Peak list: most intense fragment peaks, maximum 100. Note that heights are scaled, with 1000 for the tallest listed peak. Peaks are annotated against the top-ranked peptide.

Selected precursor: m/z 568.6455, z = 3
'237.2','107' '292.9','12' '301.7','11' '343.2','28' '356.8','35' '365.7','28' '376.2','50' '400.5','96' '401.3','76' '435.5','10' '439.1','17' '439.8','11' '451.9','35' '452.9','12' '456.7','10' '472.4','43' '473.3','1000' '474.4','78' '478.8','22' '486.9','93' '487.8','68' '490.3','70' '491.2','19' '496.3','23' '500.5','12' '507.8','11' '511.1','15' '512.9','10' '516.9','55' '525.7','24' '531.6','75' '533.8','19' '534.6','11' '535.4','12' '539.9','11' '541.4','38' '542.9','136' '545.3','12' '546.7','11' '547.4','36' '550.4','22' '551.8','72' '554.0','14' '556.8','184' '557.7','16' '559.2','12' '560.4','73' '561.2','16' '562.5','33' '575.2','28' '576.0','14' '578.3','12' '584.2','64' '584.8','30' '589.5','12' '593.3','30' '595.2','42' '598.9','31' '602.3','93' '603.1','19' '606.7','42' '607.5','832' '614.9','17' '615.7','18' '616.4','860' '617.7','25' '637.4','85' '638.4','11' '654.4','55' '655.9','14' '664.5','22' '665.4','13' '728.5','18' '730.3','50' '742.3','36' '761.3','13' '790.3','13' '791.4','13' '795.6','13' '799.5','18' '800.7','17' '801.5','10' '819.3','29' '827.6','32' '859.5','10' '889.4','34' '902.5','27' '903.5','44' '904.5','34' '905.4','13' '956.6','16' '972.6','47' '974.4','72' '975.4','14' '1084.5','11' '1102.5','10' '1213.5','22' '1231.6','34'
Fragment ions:
* 237.2 = y2^2
* 343.2 = b1
* 365.7 = y4^2
* 376.2 = y1
* 473.3 = y2
* 474.4 = y2 13C
* 478.8 = b5-H2O^2
* 490.3 = b2
* 491.2 = b2 13C
* 542.9 = b6-H2O^2
* 551.8 = b6^2
* 602.3 = y3
* 603.1 = y3 13C
* 607.5 = b7-H2O^2
* 616.4 = b7^2
* 637.4 = b3
* 638.4 = b3 13C
* 730.3 = y4
* 827.6 = b4
* 974.4 = b5
* 975.4 = b5 13C
* 1213.5 = b7-H2O
* 1231.6 = b7
Likeliest peptide: [+229.1629]-LFFW[+3.9949]M[+15.9949]QEPK[+229.1629] (90%)
Monoisotopic mass: 1702.9158 Da
Matched intensity: 63%
Bond coverage: 8 of 8
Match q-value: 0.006
Order taken from the database: none

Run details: The analysed material came from Homo sapiens. Experimental condition: fraction: 18. Enzymatic digestion was performed using trypsin. Instrument: Orbitrap Fusion Lumos, CID. The fragment scans are low resolution (about ±0.5 m/z).